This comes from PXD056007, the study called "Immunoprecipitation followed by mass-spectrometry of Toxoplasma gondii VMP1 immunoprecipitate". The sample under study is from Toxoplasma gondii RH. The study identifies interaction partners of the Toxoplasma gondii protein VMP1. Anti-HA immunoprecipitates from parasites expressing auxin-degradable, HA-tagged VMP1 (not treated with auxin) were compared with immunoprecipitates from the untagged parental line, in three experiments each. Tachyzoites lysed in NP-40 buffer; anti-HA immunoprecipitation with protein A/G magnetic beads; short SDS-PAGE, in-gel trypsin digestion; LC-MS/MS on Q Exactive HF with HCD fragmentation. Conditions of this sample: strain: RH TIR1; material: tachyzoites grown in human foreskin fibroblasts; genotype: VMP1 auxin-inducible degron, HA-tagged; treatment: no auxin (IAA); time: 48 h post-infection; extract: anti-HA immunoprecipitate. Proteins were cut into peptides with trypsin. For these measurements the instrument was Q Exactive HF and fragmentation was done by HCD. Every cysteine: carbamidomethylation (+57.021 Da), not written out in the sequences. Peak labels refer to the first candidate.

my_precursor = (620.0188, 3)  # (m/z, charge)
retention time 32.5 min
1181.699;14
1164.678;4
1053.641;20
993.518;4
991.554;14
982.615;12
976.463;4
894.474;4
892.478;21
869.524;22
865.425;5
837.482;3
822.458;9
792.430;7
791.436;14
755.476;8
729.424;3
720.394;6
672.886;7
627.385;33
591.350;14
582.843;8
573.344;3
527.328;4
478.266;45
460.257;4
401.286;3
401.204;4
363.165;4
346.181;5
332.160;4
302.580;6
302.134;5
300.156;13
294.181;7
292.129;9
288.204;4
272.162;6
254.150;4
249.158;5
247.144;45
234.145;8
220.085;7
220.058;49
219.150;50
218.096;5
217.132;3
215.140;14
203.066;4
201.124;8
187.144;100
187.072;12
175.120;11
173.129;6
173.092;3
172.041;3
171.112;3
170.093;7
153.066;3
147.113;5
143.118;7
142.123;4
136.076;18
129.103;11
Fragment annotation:
175.120,y1 +R
288.204,y2 +I
401.286,y3 +I
627.385,y5 +PE
755.476,y6 +K
869.524,y7 +N
982.615,y8 +L
1053.641,y9 +A
527.328,y9 2+
1181.699,y10 +Q
591.350,y10 2+
672.886,y11 2+ +Y
729.424,y12 2+ +L
822.458,y14 2+ +GE
215.140,b2 +TL
272.162,b3 +G
401.204,b4 +E
1164.678,y10-NH3
582.843,y10-NH3 2+
254.150,b3-H2O
720.394,b13-H2O 2+
187.144,a2
143.118,LG-CO internal
171.112,LG internal
187.072,GE internal
292.129,YQ internal
300.156,LGE internal
363.165,YQA internal
136.076,immonium Y
Leading candidate: TLGELYQALNKPEIIR (0.99)
PTMs: none; Calculated monoisotopic mass: 1857.0360 Da; Precursor mass error: -0.8 ppm; Matched intensity: 50%; Bond coverage: 13 of 15; Precursor neutral mass: 1857.035 Da; Order taken from the database: T1-L2, P12-E13